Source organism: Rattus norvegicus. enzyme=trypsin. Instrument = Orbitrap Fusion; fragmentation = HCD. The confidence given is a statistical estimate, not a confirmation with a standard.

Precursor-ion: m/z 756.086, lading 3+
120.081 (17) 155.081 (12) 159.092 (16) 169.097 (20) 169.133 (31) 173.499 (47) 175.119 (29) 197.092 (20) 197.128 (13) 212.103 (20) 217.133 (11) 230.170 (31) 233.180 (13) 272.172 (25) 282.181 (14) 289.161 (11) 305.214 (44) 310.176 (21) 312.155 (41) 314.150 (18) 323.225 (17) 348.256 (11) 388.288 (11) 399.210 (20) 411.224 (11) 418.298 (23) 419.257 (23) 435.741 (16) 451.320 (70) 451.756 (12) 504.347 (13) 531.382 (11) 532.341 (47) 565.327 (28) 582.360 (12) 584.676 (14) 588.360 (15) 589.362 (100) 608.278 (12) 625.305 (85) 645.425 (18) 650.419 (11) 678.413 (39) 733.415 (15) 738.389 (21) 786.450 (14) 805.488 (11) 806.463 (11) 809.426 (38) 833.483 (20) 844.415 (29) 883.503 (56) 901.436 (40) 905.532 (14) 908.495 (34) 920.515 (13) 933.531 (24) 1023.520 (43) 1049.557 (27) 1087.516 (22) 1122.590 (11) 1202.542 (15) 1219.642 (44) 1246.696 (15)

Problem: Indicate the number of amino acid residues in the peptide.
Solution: 15 residues.

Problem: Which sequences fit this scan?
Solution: {"(tmtpro)-LLNSSNIAEHPGFMK(tmtpro)": 0.99}

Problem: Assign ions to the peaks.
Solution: immonium F (120.08), whole tag (305.21), b1 (418.30), y1 (451.32), b2 (531.38), y2 (582.36), b3 (645.43), y4 (786.45), y5 (883.50), a6 (905.53), b6 (933.53), b9 (1246.70)
Another precursor seems to contribute: (tmtpro)-GGIGPFSEPVDVAIPEHSR, charge 3, m/z 756.74; its peaks: y1 (175.12), y3 (399.21), b2 (419.26), b3 (532.34), b4 (589.36), y5 (625.31), y6 (738.39), y7 (809.43), b6 (833.48), y8 (908.50), b7 (920.52), y9 (1023.52), b8 (1049.56), y10 (1122.59), y11 (1219.64)